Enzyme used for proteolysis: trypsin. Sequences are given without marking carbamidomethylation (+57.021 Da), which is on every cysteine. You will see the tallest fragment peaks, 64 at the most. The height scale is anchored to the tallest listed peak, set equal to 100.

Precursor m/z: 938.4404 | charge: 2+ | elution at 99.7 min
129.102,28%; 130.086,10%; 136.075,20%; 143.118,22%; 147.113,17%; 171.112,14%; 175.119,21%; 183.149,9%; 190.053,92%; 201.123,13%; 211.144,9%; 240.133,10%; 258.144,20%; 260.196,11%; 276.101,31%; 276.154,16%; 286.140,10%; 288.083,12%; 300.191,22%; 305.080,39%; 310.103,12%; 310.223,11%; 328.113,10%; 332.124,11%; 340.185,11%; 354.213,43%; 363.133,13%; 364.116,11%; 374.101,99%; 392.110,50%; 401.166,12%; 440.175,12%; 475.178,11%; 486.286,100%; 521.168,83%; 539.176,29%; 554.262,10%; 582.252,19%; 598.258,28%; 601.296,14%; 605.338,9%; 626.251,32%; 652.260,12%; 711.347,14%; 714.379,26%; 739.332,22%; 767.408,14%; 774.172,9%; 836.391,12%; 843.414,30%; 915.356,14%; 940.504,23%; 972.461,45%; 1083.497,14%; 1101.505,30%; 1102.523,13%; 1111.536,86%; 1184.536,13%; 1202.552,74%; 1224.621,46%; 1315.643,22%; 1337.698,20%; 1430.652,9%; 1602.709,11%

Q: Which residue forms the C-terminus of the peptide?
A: Lysine, written K.

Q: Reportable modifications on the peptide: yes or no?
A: Yes (acetylation on the N-terminus and oxidation on M1).

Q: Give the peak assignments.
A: 129.10 is y1-H2O | 130.09 is y1-NH3 | 147.11 is y1 | 183.15 is internal-PI-CO | 190.05 is b1 | 201.12 is internal-IS | 211.14 is internal-PI | 258.14 is y2-H2O | 276.15 is y2 | 305.08 is b2 | 328.11 is b3-CH4SO | 340.19 is internal-PIE | 364.12 is a3 | 374.10 is b3-H2O | 392.11 is b3 | 475.18 is b4-CH4SO | 486.29 is y4 | 521.17 is b4-H2O | 539.18 is b4 | 605.34 is y5-H2O | 652.26 is b5 | 767.41 is y7 | 1111.54 is y10 | 1224.62 is y11 | 1337.70 is y12

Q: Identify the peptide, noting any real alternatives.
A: [+42.0106]-M[+15.9949]DSFLISQESGHPIEK, 99%

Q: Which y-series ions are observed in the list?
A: y1, y2, y4, y7, y10, y11 and y12.

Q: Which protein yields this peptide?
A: Putative z-protein (S1r protein) (G4V7Q6), residues 1 to 16.

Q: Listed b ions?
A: b1, b2, b3, b4 and b5.